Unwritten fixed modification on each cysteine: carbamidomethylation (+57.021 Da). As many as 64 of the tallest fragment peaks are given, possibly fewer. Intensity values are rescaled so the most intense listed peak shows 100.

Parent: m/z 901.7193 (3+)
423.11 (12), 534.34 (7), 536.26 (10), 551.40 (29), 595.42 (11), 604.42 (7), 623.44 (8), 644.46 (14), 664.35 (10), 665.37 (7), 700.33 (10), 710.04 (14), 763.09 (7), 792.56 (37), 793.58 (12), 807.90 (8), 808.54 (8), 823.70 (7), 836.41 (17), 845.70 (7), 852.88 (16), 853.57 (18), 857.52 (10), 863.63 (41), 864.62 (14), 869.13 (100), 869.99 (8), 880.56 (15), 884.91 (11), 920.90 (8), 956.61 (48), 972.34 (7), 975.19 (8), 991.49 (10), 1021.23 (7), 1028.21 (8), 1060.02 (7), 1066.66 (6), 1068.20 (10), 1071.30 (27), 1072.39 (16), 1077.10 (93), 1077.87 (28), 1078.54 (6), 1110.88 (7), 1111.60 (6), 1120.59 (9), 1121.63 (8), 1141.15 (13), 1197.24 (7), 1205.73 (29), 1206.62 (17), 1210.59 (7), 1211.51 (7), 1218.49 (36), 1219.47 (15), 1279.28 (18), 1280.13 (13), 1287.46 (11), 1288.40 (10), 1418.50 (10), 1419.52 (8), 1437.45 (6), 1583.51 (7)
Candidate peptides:
1) [-17.0265]-QAQRGS[+79.9663]S[+79.9663]NVFSMFEQAQIQEFK (prob. 0.98)
Chemical formula: C111H169N31O42P2S; Error: +4.6 ppm; Intensity explained: 70%; Bonds covered: 13 of 21; From protein: Myosin regulatory light chain 2, atrial isoform (Myl7, Q9QVP4); Residues: 17-38; Species: Mus musculus; Neutral mass: 2702.136 Da
Labelled peaks:
y3 423.11
y4-NH3 534.34
b9 2+ 536.26
y4 551.40
b11-H3PO4 2+ 604.42
b11-H2O 2+ 644.46
y5 664.35
y11 2+ 700.33
b12-H2O 2+ 710.04
y6 or b13 2+ 792.56
b14-H3PO4 2+ or y13-H2O 2+ 807.90
y7 863.63
y7 isotope 864.62
prec-H3PO4 3+ 869.13
b15 2+ 920.90
b16 2+ 956.61
b8 972.34
y8 991.49
b18-H3PO4 2+ 1028.21
b18-H2O 2+ 1068.20
b9 1071.30
b9 isotope 1072.39
b18 2+ 1077.10
y9 1120.59
y9 isotope 1121.63
b19 2+ 1141.15
b20 2+ 1205.73
b10 1218.49
b10 isotope 1219.47
b21 2+ 1279.28
b11-H2O or y21-H2O 2+ 1287.46
b12-H2O 1418.50
b12-H2O isotope 1419.52
b13 1583.51

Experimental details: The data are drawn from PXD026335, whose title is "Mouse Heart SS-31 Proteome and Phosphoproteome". Species of origin: Mus musculus. Hearts ground in liquid nitrogen, lysed in 8 M urea, reduced, alkylated and trypsin-digested, then desalted on tC18. Phosphopeptides enriched by Fe-IMAC; nanoLC C18 90 min gradient on an Orbitrap Velos, top-20 CID data-dependent acquisition. Experimental condition: material: heart; extract: phosphopeptide enrichment (Fe-IMAC); method: LTQ Orbitrap Velos, CID ion trap MS/MS. Protease: trypsin. Peptide fragmentation: CID. Fragment tolerance: 0.5 m/z.